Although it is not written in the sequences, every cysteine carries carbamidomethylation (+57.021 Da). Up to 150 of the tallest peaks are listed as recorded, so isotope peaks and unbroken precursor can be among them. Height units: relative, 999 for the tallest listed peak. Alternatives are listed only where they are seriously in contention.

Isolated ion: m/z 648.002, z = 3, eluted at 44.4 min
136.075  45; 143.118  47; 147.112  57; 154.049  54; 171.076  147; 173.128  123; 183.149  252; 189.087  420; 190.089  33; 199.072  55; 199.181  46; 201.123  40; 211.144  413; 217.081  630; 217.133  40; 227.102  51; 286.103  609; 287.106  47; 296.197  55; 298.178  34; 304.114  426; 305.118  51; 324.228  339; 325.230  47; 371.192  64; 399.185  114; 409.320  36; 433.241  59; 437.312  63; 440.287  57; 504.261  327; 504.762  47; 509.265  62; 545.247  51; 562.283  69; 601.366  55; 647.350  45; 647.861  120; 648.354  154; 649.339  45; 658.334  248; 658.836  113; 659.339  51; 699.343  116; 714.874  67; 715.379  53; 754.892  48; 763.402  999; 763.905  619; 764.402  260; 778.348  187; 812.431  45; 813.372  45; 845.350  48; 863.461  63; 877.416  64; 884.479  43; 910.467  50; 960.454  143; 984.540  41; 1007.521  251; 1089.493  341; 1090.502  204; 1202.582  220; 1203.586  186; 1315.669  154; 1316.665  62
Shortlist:
  SESLPLLIEFNHESAQK	firm
Mods: none
Molecular formula: C86H136N22O29
Backbone bonds with an ion: 13 of 16
Protein match: Protein disulfide-isomerase (NEZAVI_LOCUS9495, A0A9P0HDX3)
Organism: Nezara viridula
Observed mass: 1940.984 Da
Specificity: one end was not made by the enzyme
Residues the ladder does not order: S1-E2, S14-Q16
Marked peaks:
147.112 → y1
433.241 → y4
562.283 → y5
699.343 → y6
813.372 → y7
960.454 → y8
1089.493 → y9
545.247 → y9 2+
1202.582 → y10
1315.669 → y11
658.334 → y11 2+
714.874 → y12 2+
763.402 → y13 2+
863.461 → y15 2+
217.081 → b2
304.114 → b3
754.892 → y13-NH3 2+
199.072 → b2-H2O
286.103 → b3-H2O
399.185 → b4-H2O
189.087 → a2
173.128 → int(SL-CO)
183.149 → int(LP-CO)
201.123 → int(SL)
211.144 → int(LP)
298.178 → int(SLP)
324.228 → int(LPL)
437.312 → int(LPLL)
190.089 → a2 isotope
287.106 → b3-H2O isotope
305.118 → b3 isotope
325.230 → int(LPL) isotope
658.836 → y11 2+ isotope
659.339 → y11 2+ 2nd isotope
715.379 → y12 2+ isotope
763.905 → y13 2+ isotope
764.402 → y13 2+ 2nd isotope
1090.502 → y9 isotope
1203.586 → y10 isotope
1316.665 → y11 isotope

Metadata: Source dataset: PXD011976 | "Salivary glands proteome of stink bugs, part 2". The sample comes from Nezara viridula. Sample conditions: material: salivary glands; sex and stage: mature female; extract: soluble protein extract, trypsin digest. The protein sample was treated with trypsin for digestion. The experiment used Q Exactive Plus as its mass spectrometer.